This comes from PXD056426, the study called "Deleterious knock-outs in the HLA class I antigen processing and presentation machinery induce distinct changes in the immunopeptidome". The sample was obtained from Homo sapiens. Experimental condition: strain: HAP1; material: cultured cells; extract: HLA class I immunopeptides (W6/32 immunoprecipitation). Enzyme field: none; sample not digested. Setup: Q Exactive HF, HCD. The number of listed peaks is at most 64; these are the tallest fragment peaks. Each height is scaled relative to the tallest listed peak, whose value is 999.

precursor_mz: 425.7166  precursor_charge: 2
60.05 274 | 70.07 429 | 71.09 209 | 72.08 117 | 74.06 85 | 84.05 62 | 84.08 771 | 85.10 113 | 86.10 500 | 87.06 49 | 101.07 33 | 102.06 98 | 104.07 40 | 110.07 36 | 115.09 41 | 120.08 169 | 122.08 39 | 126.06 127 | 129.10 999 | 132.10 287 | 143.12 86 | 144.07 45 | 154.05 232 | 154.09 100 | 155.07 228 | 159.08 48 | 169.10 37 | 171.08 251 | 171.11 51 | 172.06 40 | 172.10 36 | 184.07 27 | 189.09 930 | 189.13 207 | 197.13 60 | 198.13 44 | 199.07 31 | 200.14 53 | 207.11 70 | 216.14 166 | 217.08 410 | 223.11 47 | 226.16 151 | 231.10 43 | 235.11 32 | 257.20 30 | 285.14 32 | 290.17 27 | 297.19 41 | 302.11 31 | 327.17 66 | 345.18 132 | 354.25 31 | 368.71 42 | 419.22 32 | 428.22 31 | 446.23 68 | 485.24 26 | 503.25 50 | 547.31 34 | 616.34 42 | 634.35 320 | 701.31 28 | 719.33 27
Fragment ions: 189.09 [a2], 84.08 [immonium K-NH3], 86.10 [immonium L/I], 217.08 [b2], 634.35 [y6], 132.10 [y1], 60.05 [a1], 189.13 [y2], 345.18 [internal ESK], 102.06 [immonium E], 74.06 [immonium T], 446.23 [internal SKET], 327.17 [internal ESK-H2O], 84.05 [immonium E-H2O], 171.11 [y2-H2O], 616.34 [y6-H2O], 547.31 [y5], 419.22 [y4], 199.07 [b2-H2O], 701.31 [b7-H2O], 290.17 [y3], 719.33 [b7]
Peptide: SESKETGL
Confidence in the match: confident, 99%
Close rivals: none in contention
PTMs: none; Formula: C34H59N9O16; Monoisotopic mass: 849.4080 Da; Precursor error: +12.5 ppm; Backbone bonds with an ion: 6 of 7; Source protein: Coatomer subunit gamma-1 (COPG1, Q9Y678); Protein positions: 429-436; Precursor neutral mass: 849.419 Da; Residues whose order the peaks leave open: S1-E2